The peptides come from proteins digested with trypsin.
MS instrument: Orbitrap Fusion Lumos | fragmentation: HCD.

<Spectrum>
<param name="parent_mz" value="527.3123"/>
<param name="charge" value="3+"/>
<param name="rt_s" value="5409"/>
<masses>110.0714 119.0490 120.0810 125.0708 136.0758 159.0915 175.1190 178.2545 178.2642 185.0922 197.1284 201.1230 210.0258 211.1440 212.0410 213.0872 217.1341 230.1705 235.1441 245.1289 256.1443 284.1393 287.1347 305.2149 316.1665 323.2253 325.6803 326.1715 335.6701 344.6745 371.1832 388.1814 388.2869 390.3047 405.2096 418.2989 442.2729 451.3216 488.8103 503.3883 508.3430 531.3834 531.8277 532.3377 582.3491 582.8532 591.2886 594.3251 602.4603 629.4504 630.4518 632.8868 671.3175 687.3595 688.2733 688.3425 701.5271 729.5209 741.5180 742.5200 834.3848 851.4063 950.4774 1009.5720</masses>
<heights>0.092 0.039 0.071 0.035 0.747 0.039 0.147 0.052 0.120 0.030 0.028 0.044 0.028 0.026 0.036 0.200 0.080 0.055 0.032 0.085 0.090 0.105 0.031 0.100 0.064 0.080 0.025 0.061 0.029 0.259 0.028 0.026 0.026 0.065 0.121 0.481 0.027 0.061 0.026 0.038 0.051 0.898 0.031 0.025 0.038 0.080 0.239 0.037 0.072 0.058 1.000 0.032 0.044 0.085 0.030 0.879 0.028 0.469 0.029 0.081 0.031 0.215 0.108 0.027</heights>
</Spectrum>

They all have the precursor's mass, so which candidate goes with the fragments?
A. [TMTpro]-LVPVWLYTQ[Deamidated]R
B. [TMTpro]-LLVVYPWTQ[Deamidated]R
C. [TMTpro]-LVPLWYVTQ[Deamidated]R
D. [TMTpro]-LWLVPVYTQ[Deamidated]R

Choose B, [TMTpro]-LLVVYPWTQ[Deamidated]R. Per candidate, the matched b and y ions number 3 for A, 11 for B, 3 for C and 3 for D.

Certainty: 99%
Ions assigned:
630.45 b3
531.38 b2
688.34 y5
136.08 imm Y
418.30 b1
729.52 b4
344.67 y5^2
591.29 y4
851.41 y6
175.12 y1
405.21 y3
950.48 y7
284.14 int. PW
305.21 intact tag
256.14 int. PW-CO
602.46 a3
390.30 a1
671.32 y5-NH3
159.09 imm W
503.39 a2
834.38 y6-NH3
287.13 y2-NH3
335.67 y5-H2O^2
701.53 a4
388.18 y3-NH3